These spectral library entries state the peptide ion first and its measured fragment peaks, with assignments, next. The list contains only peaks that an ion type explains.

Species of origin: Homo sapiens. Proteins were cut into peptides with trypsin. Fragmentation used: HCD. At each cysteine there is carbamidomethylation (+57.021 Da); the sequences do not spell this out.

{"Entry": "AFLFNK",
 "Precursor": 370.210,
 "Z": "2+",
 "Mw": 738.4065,
 "ms2": [[120.081, 999, "imm F"], [129.102, 180, "y1-H2O"], [130.086, 33, "y1-NH3"], [147.113, 90, "y1"], [191.118, 868, "a2"], [219.112, 199, "b2"], [243.145, 50, "y2-H2O"], [244.129, 132, "y2-NH3"], [261.156, 599, "y2"], [262.118, 65, "int FN"], [334.691, 10, "y5++"], [375.202, 49, "int LFN"], [391.196, 41, "y3-NH3"], [408.223, 392, "y3"], [503.295, 12, "y4-H2O"], [504.284, 16, "y4-NH3"], [521.307, 645, "y4"], [668.375, 117, "y5"]]}
Assignment confidence: near certain